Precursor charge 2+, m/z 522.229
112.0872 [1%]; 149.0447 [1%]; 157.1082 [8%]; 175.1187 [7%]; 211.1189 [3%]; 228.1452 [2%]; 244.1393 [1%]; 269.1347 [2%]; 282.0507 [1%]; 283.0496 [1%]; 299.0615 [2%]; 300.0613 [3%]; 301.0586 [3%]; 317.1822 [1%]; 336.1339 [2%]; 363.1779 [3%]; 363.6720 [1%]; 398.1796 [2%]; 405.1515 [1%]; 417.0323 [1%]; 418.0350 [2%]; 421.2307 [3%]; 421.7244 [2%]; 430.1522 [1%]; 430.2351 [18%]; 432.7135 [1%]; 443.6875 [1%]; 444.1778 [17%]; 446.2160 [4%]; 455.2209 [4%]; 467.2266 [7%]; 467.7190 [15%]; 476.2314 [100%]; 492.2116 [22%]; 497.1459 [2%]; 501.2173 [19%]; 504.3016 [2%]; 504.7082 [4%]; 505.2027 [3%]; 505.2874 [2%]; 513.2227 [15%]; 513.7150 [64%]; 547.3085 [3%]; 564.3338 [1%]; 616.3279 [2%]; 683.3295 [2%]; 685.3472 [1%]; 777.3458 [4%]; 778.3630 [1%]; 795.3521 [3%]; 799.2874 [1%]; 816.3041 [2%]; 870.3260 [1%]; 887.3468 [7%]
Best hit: ARYRC[Carboxymethyl]C[Carboxymethyl]R, probability 85%
Molecular formula: C40H66N16O13S2; Calculated monoisotopic mass: 1042.4437 Da; Share of listed intensity explained: 28%; Backbone bonds with an ion: 4 of 6; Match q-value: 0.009; Protein: Sperm protamine P1 (PRM1, P04553); Residues: 2-8
Peaks accounted for: 513.72 -> precursor-NH3 2+; 513.22 -> precursor-H2O 2+; 157.11 -> y1-H2O; 175.12 -> y1; 547.31 -> b4; 211.12 -> b2-NH3; 816.30 -> y5; 497.15 -> y3; 228.15 -> b2; 336.13 -> y2; 112.09 -> imm R-NH3; 799.29 -> y5-NH3

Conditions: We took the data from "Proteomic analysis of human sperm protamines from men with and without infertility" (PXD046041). Sample: Homo sapiens. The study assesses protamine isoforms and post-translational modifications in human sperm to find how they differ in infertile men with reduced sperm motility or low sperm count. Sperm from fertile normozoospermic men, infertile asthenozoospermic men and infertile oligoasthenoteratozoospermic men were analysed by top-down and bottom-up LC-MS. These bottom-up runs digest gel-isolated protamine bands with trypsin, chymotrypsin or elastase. Recorded for this sample: material: sperm; extract: acid-extracted protamines, gel bands of protamine 1 and 2. Digestion was done with trypsin. Tandem mass spectra were obtained on Orbitrap Fusion Lumos.